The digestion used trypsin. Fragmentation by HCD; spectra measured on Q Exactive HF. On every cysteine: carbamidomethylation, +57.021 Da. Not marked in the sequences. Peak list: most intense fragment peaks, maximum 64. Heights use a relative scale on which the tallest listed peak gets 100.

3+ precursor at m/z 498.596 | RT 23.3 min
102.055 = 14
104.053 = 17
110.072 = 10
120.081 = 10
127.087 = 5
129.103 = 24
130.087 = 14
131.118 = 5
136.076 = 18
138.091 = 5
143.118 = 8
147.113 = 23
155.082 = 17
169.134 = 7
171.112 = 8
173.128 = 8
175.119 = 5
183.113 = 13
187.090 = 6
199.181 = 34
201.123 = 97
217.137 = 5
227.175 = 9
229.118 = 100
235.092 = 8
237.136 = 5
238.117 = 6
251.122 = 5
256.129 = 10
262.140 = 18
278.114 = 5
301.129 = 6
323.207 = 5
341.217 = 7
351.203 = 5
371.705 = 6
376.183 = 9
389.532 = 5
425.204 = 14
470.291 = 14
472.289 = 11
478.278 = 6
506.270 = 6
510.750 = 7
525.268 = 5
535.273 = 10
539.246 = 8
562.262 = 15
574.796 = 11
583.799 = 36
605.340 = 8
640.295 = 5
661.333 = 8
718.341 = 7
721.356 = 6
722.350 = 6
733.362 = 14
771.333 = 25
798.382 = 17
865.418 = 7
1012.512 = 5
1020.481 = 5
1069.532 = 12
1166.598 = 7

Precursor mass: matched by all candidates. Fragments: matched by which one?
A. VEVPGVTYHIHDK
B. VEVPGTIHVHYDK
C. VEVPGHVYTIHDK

Candidate B: VEVPGTIHVHYDK. Counting the matched b and y ions gives 8 for A, 12 for B and 8 for C.

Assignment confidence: 0.99
Peaks accounted for:
m/z 102.055: imm E
m/z 110.072: imm H
m/z 127.087: internal PG-CO
m/z 129.103: y1-H2O
m/z 130.087: y1-NH3
m/z 136.076: imm Y
m/z 147.113: y1
m/z 155.082: internal PG
m/z 201.123: a2
m/z 229.118: b2
m/z 237.136: internal HV
m/z 238.117: internal PGT-H2O
m/z 256.129: internal PGT
m/z 262.140: y2
m/z 301.129: internal HY
m/z 425.204: y3
m/z 506.270: internal PGTIH
m/z 535.273: y9 2+
m/z 562.262: y4
m/z 574.796: y10-H2O 2+
m/z 583.799: y10 2+
m/z 605.340: internal PGTIHV
m/z 661.333: y5
m/z 798.382: y6
m/z 1012.512: y8
m/z 1069.532: y9
m/z 1166.598: y10